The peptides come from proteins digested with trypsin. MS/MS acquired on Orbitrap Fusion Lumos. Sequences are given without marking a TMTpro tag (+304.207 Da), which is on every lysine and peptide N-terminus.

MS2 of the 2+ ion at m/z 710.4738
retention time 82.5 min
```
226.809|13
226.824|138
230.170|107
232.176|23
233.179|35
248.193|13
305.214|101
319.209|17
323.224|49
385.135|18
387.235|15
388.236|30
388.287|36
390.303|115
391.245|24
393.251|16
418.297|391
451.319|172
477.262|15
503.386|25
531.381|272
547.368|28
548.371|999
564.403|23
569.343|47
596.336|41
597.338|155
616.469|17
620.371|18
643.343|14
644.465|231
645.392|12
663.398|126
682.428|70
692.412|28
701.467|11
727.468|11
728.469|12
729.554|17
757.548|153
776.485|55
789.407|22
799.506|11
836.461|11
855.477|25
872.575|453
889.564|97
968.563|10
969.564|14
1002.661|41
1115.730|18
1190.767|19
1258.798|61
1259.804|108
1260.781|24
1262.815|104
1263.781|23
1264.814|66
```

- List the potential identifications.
  1) LILIDPK, 0.99

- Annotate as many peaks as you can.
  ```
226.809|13 unassigned
226.824|138 unassigned
230.170|107 unassigned
232.176|23 unassigned
233.179|35 unassigned
248.193|13 unassigned
305.214|101 intact tag
319.209|17 unassigned
323.224|49 unassigned
385.135|18 unassigned
387.235|15 unassigned
388.236|30 unassigned
388.287|36 unassigned
390.303|115 a1
391.245|24 unassigned
393.251|16 unassigned
418.297|391 b1
451.319|172 y1
477.262|15 unassigned
503.386|25 a2
531.381|272 b2
547.368|28 unassigned
548.371|999 y2
564.403|23 unassigned
569.343|47 unassigned
596.336|41 unassigned
597.338|155 unassigned
616.469|17 a3
620.371|18 unassigned
643.343|14 unassigned
644.465|231 b3
645.392|12 y3-H2O
663.398|126 y3
682.428|70 unassigned
692.412|28 unassigned
701.467|11 p-H2O^2+
727.468|11 unassigned
728.469|12 unassigned
729.554|17 a4
757.548|153 b4
776.485|55 y4
789.407|22 unassigned
799.506|11 unassigned
836.461|11 unassigned
855.477|25 unassigned
872.575|453 b5
889.564|97 y5
968.563|10 unassigned
969.564|14 unassigned
1002.661|41 unassigned
1115.730|18 unassigned
1190.767|19 unassigned
1258.798|61 unassigned
1259.804|108 unassigned
1260.781|24 unassigned
1262.815|104 unassigned
1263.781|23 unassigned
1264.814|66 unassigned
```

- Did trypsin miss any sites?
  Missed sites: 0.

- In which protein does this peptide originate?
  RNA methyltransferase, TrmH family, group 1 (Bd3538, Q6MHK3), residues 35 to 41.

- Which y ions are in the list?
  y1, y2, y3, y4 and y5.